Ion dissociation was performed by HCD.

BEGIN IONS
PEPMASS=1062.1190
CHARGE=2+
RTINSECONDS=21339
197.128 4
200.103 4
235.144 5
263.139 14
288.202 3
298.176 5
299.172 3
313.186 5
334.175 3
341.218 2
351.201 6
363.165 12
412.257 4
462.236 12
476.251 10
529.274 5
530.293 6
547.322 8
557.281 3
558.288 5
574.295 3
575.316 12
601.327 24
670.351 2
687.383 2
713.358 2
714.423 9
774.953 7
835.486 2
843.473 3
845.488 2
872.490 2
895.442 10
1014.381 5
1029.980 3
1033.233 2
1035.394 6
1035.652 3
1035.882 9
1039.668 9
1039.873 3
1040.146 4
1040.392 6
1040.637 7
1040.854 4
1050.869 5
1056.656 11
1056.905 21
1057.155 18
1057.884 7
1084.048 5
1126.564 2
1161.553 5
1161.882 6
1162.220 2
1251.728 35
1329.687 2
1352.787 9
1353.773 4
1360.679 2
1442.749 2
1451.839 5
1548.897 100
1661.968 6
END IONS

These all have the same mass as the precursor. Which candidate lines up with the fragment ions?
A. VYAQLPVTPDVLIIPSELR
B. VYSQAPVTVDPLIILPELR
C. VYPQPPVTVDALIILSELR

A. The b and y ions that match come to 15 for A, 2 for B and 2 for C.

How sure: firm
Peak annotations: 197.128 (int PV) | 200.103 (int AQ) | 235.144 (a2+) | 263.139 (b2+) | 288.202 (y2+) | 298.176 (int PVT) | 313.186 (int AQL) | 334.175 (b3+) | 363.165 (int YAQ) | 462.236 (b4+) | 476.251 (int YAQL) | 547.322 (a5+) | 558.288 (b5-NH3+) | 575.316 (b5+) | 601.327 (y5+) | 714.423 (y6+) | 774.953 (y14++) | 872.490 (b8+) | 1039.668 (y9+) | 1251.728 (y11+) | 1352.787 (y12+) | 1451.839 (y13+) | 1548.897 (y14+) | 1661.968 (y15+)